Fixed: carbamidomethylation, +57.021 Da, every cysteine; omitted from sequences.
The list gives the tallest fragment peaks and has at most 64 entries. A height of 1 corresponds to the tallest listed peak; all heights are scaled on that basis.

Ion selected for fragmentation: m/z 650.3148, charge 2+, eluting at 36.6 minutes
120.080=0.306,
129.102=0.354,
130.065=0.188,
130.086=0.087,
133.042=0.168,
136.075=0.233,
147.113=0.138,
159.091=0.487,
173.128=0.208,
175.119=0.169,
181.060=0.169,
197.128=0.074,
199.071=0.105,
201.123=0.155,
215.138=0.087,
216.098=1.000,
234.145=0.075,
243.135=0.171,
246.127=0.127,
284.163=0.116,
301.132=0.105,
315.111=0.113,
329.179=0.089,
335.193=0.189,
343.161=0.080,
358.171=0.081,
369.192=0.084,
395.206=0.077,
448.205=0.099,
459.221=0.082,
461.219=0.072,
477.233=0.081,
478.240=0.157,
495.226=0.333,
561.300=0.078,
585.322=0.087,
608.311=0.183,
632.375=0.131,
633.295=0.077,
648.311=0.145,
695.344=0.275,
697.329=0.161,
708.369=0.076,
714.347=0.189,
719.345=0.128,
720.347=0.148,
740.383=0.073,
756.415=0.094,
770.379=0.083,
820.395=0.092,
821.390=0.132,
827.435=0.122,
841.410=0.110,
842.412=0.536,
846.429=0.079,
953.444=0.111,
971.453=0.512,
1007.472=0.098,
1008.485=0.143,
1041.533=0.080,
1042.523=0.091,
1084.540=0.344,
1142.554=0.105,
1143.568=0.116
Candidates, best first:
- SQIEFSLCTSK - very high
Chemical formula: C55H90N14O20S | Precursor mass error: -2.0 ppm | Share of listed intensity explained: 52% | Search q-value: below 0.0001 | From protein: Endoplasmic reticulum aminopeptidase 1 (Erap1, Q9EQH2) | Species: Mus musculus | Observed mass: 1298.615 Da | Residues the ladder does not order: S1-Q2
Fragment assignments: F immonium (120.080), y1-H2O+ (129.102), y1-NH3+ (130.086), C(cam) immonium (133.042), y1+ (147.113), internal SL-CO (173.128), b2-NH3+ (199.071), internal SL (201.123), internal IE-CO (215.138), b2+ (216.098), y2+ (234.145), internal IE (243.135), b3+ (329.179), y3+ (335.193), internal IEFS (477.233), y4+ (495.226), y5+ (608.311), y6+ (695.344), y7+ (842.412), y8-H2O+ (953.444), y8+ (971.453), y9+ (1084.540)

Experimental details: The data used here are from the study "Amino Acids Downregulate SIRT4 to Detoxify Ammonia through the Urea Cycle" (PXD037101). Species sampled: Mus musculus. The sample: material: liver; extract: carbamyl-lysine peptide immunoenrichment. The sample was digested using trypsin. The fragmentation method was HCD, and the measurements were made on Orbitrap Fusion Lumos.